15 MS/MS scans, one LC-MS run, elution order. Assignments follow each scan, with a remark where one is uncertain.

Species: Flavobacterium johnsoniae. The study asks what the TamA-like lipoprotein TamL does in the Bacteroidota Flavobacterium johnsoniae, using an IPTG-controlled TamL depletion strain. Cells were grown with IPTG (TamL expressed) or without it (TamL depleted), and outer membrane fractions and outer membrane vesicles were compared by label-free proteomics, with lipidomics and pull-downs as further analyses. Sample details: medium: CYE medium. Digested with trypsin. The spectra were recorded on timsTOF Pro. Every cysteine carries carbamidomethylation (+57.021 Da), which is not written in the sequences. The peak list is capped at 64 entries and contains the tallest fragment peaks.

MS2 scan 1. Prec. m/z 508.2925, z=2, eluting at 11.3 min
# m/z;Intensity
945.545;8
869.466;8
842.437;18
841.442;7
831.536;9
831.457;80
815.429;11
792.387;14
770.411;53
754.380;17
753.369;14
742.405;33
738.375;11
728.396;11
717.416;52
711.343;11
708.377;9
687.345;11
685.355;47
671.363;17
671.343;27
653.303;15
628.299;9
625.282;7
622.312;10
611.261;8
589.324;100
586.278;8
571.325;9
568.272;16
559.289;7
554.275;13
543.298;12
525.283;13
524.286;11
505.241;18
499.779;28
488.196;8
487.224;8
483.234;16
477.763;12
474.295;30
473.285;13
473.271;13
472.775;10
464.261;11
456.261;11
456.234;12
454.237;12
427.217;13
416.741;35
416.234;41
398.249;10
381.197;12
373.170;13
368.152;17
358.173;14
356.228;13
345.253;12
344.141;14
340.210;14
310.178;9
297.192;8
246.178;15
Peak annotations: 246.178 [y2] | 345.253 [y3] | 356.228 [internal-LNK] | 358.173 [internal-NKD] | 373.170 [internal-KDE] | 416.234 [y7^2] | 464.261 [y8-17^2] | 472.775 [y8^2] | 474.295 [y4] | 499.779 [parent-17^2] | 524.286 [b5-18] | 589.324 [y5] | 671.343 [b6] | 717.416 [y6] | 753.369 [b7-17] | 770.411 [b7] | 831.457 [y7] | 869.466 [b8]
Interpretation: ALNKDEVVK
Probability correct: 99%
Alternatives: none in contention
Monoisotopic mass: 1014.5710 Da; Source protein: cAMP-binding domain of CRP or a regulatory subunit of cAMP-dependent protein kinases (SAMN05444388_105278, A0A1M5P8Y2)

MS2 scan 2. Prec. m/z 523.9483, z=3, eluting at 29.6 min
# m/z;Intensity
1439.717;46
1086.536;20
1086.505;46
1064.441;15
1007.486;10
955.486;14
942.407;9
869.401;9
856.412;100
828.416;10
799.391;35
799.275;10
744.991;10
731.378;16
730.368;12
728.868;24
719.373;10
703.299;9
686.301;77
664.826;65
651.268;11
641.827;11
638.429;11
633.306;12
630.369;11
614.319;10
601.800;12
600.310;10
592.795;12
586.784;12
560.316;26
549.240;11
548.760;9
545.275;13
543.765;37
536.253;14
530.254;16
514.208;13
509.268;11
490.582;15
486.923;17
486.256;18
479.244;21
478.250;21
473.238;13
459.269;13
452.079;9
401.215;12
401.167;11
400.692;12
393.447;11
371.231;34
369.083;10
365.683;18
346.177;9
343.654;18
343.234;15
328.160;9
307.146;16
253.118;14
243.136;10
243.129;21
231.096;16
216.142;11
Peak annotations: 243.136 [internal-EI] | 307.146 [y2] | 343.234 [a3] | 343.654 [y5^2] | 371.231 [b3] | 478.250 [y8^2] | 486.256 [y12^3] | 543.765 [y9^2] | 549.240 [y4] | 600.310 [y10^2] | 664.826 [y11^2] | 686.301 [y5] | 728.868 [y12^2] | 799.391 [y6] | 856.412 [y7] | 955.486 [y8] | 1086.505 [y9] | 1439.717 [y12-17]
Interpretation: LKEIMVGIHNQCK
Probability correct: 99%
Alternatives: none in contention
Monoisotopic mass: 1568.8167 Da; Source protein: Glutamate dehydrogenase (SAMN05444388_109106, A0A1M5S3S6)

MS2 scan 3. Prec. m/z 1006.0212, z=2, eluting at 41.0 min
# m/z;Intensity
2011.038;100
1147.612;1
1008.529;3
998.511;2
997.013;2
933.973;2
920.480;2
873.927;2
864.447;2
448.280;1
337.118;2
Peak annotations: 448.280 [y4] | 864.447 [b8] | 873.927 [b16-17^2] | 997.013 [parent-18^2] | 1147.612 [y10] | 2011.038 [parent]
Interpretation: TATVTFDKTVQNQESLTK
Probability correct: 60%
Alternatives: none in contention

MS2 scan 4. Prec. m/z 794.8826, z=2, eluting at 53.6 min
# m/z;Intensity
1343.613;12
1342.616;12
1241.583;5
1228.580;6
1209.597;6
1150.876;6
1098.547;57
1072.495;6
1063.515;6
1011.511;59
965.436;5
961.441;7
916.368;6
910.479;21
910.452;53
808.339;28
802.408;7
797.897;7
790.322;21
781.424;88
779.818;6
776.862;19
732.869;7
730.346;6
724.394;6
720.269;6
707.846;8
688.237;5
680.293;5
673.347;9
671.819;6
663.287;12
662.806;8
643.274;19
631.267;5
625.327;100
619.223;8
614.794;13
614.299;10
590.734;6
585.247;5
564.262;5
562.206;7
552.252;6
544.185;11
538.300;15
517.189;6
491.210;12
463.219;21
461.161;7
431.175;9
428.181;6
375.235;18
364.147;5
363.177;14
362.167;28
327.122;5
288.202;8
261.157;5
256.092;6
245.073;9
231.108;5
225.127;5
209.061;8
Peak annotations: 288.202 [y2] | 362.167 [b3] | 375.235 [y3] | 463.219 [a4] | 491.210 [b4] | 538.300 [y4] | 614.299 [y11^2] | 625.327 [y5] | 662.806 [y12-18^2] | 663.287 [y12-17^2] | 671.819 [y12^2] | 724.394 [y6] | 781.424 [y7] | 790.322 [b7-18] | 808.339 [b7] | 910.452 [y8] | 1011.511 [y9] | 1098.547 [y10] | 1209.597 [y11-18] | 1342.616 [y12] | 1343.613 [y12 iso1]
Interpretation: VFDESTEGVSYSLR
Probability correct: 99%
Alternatives: none in contention
Monoisotopic mass: 1587.7417 Da; Source protein: Peptidyl-prolyl cis-trans isomerase (SAMN05444388_102578, A0A1M5JKE0)

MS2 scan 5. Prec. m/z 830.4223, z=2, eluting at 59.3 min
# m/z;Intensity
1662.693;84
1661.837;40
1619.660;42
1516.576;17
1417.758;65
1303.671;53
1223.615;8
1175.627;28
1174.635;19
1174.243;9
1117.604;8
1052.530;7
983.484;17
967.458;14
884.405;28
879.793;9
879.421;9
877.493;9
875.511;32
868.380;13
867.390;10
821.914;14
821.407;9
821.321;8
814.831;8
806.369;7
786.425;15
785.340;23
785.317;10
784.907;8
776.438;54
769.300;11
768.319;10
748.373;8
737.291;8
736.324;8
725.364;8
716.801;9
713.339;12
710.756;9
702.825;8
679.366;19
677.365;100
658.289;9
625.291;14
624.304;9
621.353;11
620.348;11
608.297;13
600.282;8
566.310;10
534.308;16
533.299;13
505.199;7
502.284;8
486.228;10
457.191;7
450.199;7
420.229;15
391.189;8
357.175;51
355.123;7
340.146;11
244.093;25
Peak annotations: 244.093 [b2] | 340.146 [b3-17] | 357.175 [b3] | 420.229 [y3] | 486.228 [b4] | 502.284 [y9^2] | 620.348 [y5] | 677.365 [y6] | 768.319 [b7-17] | 776.438 [y7] | 785.340 [b7] | 821.407 [parent-18^2] | 821.914 [parent-17^2] | 867.390 [b8-17] | 875.511 [y8] | 884.405 [b8] | 983.484 [b9] | 1117.604 [y10] | 1174.635 [y11] | 1303.671 [y12]
Interpretation: NEIEGNQVVGSLCIK
Probability correct: 99%
Alternatives: none in contention
Monoisotopic mass: 1658.8298 Da

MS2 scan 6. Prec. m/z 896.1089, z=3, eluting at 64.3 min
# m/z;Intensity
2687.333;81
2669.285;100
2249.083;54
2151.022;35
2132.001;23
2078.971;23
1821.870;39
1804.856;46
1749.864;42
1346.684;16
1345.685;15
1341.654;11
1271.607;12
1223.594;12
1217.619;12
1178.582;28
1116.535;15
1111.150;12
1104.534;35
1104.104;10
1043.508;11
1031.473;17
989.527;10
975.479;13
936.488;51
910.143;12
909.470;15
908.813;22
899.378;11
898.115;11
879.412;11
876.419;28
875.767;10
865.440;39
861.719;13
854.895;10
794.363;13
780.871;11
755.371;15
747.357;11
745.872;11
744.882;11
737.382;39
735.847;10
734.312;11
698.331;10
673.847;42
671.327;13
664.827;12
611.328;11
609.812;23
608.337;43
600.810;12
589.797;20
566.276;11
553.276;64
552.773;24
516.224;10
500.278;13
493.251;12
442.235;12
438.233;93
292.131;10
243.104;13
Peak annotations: 292.131 [internal-QY] | 438.233 [y3] | 552.773 [b9^2] | 589.797 [y10^2] | 600.810 [b10-17^2] | 608.337 [y5] | 664.827 [b11-17^2] | 671.327 [y11^2] | 737.382 [y6] | 745.872 [b12-18^2] | 865.440 [y7] | 936.488 [y8] | 975.479 [b16^2] | 1031.473 [b17-17^2] | 1104.534 [b9] | 1116.535 [b19-17^2] | 1178.582 [y10] | 1217.619 [b10] | 1341.654 [y11] | 1345.685 [b11] | 1346.684 [b11 iso1] | 1804.856 [b15-17] | 1821.870 [b15] | 2078.971 [b17] | 2132.001 [b18-18] | 2249.083 [b19]
Interpretation: IEFRDNLTDLQYNQAQEAVYQK
Probability correct: 90%
Alternatives: none in contention
Monoisotopic mass: 2685.3035 Da; Source protein: Outer membrane protein, cobalt-zinc-cadmium efflux system (SAMN05444388_10747, A0A1M5QJG1)

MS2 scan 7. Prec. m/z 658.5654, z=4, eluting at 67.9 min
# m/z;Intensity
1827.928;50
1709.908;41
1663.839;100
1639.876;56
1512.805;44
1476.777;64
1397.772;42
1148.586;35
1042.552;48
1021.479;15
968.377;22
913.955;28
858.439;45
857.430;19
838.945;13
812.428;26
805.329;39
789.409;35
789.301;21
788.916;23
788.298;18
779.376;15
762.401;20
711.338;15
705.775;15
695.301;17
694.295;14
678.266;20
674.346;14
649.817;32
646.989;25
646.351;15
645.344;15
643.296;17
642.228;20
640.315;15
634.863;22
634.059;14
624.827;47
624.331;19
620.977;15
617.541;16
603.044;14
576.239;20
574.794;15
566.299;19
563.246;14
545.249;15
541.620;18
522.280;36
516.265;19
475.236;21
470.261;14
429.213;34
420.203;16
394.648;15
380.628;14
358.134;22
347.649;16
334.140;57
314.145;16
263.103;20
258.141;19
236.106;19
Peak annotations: 358.134 [internal-NDQ] | 429.213 [y7^2] | 475.236 [y3] | 574.794 [y9^2] | 624.331 [y10^2] | 645.344 [y5] | 788.298 [b7-17] | 788.916 [y13^2] | 805.329 [b7] | 857.430 [y7] | 913.955 [y15^2] | 968.377 [b8] | 1148.586 [y9] | 1663.839 [y14]
Interpretation: FGGWNDQYSTDLVKYPDGIYHR
Probability correct: 90%
Alternatives: none in contention
Monoisotopic mass: 2630.2190 Da; Source protein: Iron complex outermembrane recepter protein (SAMN05444388_10520, A0A1M5NI94)
Apparently also in the isolation window: DFAQNELLPGVIERDEK [z=3] - 263.103 [b2] | 334.140 [b3] | 576.239 [b5] | 789.409 [y6] | 1042.552 [y9]

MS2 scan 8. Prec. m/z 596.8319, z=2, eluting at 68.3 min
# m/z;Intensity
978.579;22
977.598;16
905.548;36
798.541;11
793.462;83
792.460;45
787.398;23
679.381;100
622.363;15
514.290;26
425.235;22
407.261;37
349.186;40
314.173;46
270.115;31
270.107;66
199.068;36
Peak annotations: 199.068 [b2-18] | 270.107 [b3-18] | 407.261 [y3] | 514.290 [b5] | 622.363 [y6] | 679.381 [y7] | 792.460 [y8] | 905.548 [y9]
Interpretation: DTALIGSGAIFK
Probability correct: 90%
Alternatives: none in contention
Monoisotopic mass: 1191.6499 Da

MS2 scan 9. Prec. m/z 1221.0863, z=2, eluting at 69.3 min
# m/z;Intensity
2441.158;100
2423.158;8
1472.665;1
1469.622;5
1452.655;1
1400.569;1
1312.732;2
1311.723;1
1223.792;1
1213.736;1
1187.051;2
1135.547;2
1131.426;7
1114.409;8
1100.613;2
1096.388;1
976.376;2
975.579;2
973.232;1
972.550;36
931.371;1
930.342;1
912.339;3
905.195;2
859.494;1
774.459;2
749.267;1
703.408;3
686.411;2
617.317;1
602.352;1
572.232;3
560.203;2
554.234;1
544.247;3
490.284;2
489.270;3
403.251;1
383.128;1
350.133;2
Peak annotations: 489.270 [y4] | 554.234 [b5-18] | 572.232 [b5] | 602.352 [y5] | 703.408 [y6] | 774.459 [y7] | 912.339 [b8-18] | 930.342 [b8] | 972.550 [y9] | 1100.613 [y10] | 1114.409 [b10-17] | 1131.426 [b10] | 1469.622 [b13] | 2441.158 [parent]
Interpretation: SSSFYEDNSNPLQPTATISNLR
Probability correct: 90%
Alternatives: none in contention
Monoisotopic mass: 2440.1506 Da; Source protein: Long-chain fatty acid transport protein (SAMN05444388_102519, A0A1M5JH20)

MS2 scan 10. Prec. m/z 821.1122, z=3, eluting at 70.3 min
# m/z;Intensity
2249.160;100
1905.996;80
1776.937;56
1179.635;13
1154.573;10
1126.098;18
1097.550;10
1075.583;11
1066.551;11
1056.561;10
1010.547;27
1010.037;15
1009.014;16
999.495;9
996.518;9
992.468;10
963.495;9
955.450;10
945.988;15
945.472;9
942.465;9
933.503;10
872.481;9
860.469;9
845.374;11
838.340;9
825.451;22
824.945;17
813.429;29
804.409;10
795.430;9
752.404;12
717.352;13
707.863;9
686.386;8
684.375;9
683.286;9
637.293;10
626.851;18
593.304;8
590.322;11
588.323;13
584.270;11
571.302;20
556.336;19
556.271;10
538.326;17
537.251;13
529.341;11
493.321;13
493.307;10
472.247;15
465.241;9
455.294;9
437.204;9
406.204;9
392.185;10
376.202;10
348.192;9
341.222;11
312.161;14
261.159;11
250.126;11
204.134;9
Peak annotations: 493.307 [y4] | 538.326 [b5-18] | 556.336 [b5] | 590.322 [y11^2] | 795.430 [b7-18] | 813.429 [b7] | 824.945 [y16^2] | 825.451 [y16^2 iso1] | 1010.037 [y19^2] | 1010.547 [y19^2 iso1] | 1066.551 [y10] | 1179.635 [y11] | 1905.996 [y18] | 2249.160 [y21]
Interpretation: IVTEIQEPVTTAIASNSVDAFKK
Probability correct: 90%
Alternatives: none in contention
Monoisotopic mass: 2460.3112 Da; Source protein: Membrane-bound lytic murein transglycosylase D (SAMN05444388_108155, A0A1M5RI78)

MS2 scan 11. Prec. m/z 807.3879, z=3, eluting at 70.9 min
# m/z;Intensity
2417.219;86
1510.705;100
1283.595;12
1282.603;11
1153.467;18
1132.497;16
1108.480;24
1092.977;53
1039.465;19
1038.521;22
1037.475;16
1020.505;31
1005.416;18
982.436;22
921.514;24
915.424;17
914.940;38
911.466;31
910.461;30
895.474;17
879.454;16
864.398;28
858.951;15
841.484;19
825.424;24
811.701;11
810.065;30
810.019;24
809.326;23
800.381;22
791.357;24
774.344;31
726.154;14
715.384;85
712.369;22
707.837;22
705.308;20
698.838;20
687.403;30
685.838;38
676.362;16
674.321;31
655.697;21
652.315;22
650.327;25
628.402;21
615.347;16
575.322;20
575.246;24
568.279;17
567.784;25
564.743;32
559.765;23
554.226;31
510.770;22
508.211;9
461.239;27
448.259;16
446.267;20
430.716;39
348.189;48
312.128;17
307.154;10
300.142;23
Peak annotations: 348.189 [y3] | 430.716 [b7-18^2] | 554.226 [internal-YQDF] | 567.784 [y10-18^2] | 568.279 [y10-17^2] | 575.322 [y5] | 650.327 [y11^2] | 674.321 [y17^3] | 676.362 [y6] | 698.838 [y12-18^2] | 707.837 [y12^2] | 715.384 [b6] | 864.398 [b14-17^2] | 910.461 [y8] | 911.466 [y8 iso1] | 1020.505 [y9-18] | 1038.521 [y9] | 1282.603 [y11-17] | 1283.595 [y11-17 iso1] | 1510.705 [b12]
Interpretation: RGWLTTYQDFNQSFTQVSNK
Probability correct: 90%
Alternatives: none in contention
Monoisotopic mass: 2419.1557 Da; Source protein: Protein involved in gliding motility SprA (SAMN05444388_101261, A0A1M5G5I4)

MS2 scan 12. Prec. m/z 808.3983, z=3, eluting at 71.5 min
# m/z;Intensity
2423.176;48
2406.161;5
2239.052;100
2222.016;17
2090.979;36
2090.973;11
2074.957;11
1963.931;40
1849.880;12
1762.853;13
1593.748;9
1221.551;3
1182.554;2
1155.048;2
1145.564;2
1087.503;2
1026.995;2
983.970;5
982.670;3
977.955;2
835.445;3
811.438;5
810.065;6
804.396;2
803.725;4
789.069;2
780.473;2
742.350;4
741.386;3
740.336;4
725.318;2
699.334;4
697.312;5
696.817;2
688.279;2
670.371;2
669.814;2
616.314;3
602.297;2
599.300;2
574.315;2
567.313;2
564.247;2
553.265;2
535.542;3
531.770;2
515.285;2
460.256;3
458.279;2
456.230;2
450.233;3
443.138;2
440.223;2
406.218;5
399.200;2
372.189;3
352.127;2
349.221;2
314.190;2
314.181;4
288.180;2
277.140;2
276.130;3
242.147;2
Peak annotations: 314.190 [b3-18] | 372.189 [internal-NSGI] | 406.218 [y6^2] | 460.256 [b4] | 567.313 [y4] | 696.817 [y11^2] | 740.336 [y12^2] | 811.438 [y6] | 983.970 [b18-18^2] | 1221.551 [y9] | 1762.853 [y15] | 1849.880 [y16] | 1963.931 [y17] | 2074.957 [y18-17] | 2222.016 [y19-17] | 2239.052 [y19] | 2423.176 [parent]
Interpretation: AIFQNSGILSGNCYSPFKEYK
Probability correct: 90%
Alternatives: none in contention
Monoisotopic mass: 2422.1627 Da; Source protein: Putative tail fiber protein gp53-like C-terminal domain-containing protein (Fjoh_2057, A5FI81)

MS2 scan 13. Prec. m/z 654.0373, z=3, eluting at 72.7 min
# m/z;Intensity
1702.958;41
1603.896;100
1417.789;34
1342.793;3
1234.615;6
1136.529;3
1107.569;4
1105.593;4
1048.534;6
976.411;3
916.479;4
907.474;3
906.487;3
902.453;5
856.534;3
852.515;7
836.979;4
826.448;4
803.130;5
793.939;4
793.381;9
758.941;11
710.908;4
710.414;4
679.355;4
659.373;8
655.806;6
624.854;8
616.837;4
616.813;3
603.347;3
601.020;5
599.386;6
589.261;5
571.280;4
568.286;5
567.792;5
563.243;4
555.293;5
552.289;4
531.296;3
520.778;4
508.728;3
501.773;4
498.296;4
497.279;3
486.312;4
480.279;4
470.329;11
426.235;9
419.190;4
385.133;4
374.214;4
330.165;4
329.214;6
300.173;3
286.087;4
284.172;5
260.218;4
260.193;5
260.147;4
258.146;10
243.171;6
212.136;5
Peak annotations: 243.171 [y2-17] | 258.146 [b3] | 260.193 [y2] | 426.235 [b5-18] | 470.329 [y4] | 501.773 [b10^2] | 599.386 [y5] | 758.941 [y13^2] | 793.939 [y14-17^2] | 1417.789 [y12] | 1603.896 [y14] | 1702.958 [y15]
Interpretation: SGLVSVTMARPYVEPILK
Probability correct: 90%
Alternatives: none in contention
Monoisotopic mass: 1959.0863 Da

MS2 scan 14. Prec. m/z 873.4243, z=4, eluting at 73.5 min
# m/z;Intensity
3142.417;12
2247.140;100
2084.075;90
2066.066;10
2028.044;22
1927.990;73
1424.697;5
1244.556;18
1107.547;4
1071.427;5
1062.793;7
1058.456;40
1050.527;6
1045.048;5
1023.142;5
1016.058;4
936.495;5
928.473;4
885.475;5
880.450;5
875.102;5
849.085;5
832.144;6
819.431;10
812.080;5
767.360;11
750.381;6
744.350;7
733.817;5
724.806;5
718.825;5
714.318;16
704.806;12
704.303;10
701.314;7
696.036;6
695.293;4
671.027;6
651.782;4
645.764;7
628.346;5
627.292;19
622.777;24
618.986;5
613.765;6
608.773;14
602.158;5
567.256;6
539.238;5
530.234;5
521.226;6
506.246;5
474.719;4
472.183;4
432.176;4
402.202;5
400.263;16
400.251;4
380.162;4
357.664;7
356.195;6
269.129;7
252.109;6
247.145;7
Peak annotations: 252.109 [b3] | 357.664 [b7^2] | 400.263 [y3] | 432.176 [internal-STDQ] | 521.226 [b10-17^2] | 613.765 [b11-18^2] | 622.777 [b11^2] | 627.292 [b6] | 628.346 [y12^2] | 695.293 [b12-18^2] | 704.303 [b12^2] | 704.806 [b12^2 iso1] | 714.318 [b7] | 885.475 [y17^2] | 1058.456 [b10] | 1244.556 [b11] | 1927.990 [y19] | 2066.066 [y21-18] | 2084.075 [y21] | 2247.140 [y22]
Interpretation: HGGDIFSTDQWYGVGTGLTNETAGNNDLGIPKR
Probability correct: 90%
Alternatives: none in contention
Monoisotopic mass: 3489.6549 Da; Source protein: SusC-like TonB-dependent receptor (Fjoh_0403, A5FMY7)

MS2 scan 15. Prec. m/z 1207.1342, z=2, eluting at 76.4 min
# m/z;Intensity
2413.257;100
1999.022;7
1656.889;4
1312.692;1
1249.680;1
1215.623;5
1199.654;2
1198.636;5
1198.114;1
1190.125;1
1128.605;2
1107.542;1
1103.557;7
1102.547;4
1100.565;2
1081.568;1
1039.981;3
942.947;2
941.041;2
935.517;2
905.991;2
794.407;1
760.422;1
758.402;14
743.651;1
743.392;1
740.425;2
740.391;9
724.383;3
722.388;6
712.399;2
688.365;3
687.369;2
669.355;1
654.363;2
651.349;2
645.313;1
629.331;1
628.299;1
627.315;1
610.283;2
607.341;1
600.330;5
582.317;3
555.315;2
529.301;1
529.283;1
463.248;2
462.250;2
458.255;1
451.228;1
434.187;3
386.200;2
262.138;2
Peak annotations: 262.138 [y2] | 386.200 [internal-SINA] | 462.250 [y4] | 529.301 [b5] | 582.317 [b6-18] | 600.330 [b6] | 669.355 [b7-18] | 687.369 [b7] | 740.391 [b8-18] | 758.402 [b8] | 794.407 [y8] | 1102.547 [y11] | 1198.114 [parent-18^2] | 1198.636 [b12] | 1215.623 [y12] | 1999.022 [y20] | 2413.257 [parent]
Interpretation: TISINASAPEITLPNPAGGFTVDK
Probability correct: 90%
Alternatives: none in contention
Monoisotopic mass: 2412.2537 Da; Source protein: PKD domain containing protein (Fjoh_1873, A5FIR6)